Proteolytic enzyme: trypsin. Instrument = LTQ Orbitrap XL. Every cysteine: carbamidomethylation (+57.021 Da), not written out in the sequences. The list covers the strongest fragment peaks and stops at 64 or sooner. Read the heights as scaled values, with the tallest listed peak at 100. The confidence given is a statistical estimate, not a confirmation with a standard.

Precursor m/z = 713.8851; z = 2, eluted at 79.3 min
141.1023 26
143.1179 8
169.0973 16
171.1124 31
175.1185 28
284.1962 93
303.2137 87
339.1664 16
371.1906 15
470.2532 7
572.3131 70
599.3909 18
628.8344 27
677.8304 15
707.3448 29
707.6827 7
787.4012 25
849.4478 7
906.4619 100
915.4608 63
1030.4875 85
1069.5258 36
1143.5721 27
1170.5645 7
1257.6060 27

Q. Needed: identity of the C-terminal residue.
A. Residue: arginine (R).

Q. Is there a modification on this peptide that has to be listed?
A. No reportable modification.

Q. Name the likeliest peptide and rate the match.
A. GILLDGASQPGDKR
Confidence in the match: firm, 99%

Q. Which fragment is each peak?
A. b3 at 284.1962 | y2 at 303.2137 | y10 at 1030.4875 | y5 at 572.3131 | y9 at 915.4608 | b2 at 171.1124 | y1 at 175.1185 | y11 at 1143.5721 | y12++ at 628.8344 | y7 at 787.4012 | a2 at 143.1179
Probable second peptide in the scan: APSTYGGGLSVSSSR (2+), giving b2 at 169.0973 | y10 at 906.4619 | y11 at 1069.5258 | y12 at 1170.5645 | y13 at 1257.6060